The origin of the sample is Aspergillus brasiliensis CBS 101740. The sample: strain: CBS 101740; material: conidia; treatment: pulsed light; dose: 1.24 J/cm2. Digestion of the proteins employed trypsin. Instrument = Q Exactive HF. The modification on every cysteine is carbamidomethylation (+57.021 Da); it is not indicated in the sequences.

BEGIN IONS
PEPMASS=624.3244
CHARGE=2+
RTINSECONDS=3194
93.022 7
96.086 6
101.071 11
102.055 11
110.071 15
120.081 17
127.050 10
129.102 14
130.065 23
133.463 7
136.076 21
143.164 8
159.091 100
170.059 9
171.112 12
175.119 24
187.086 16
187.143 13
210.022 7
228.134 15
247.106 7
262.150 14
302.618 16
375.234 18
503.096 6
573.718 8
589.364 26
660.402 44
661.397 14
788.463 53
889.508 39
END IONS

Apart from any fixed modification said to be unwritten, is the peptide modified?
The answer is no.

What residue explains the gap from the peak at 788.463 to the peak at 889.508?
The step is 101.045; threonine (T) has residue mass 101.048 and matches it.

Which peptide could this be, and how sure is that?
GDWTQATILSR
Assignment confidence: 0.99

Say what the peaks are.
101.071 is immonium Q; 159.091 is immonium W; 175.119 is y1; 262.150 is y2; 375.234 is y3; 589.364 is y5; 660.402 is y6; 788.463 is y7; 889.508 is y8

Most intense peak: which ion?
m/z 159.091: immonium W, the immonium ion of tryptophan.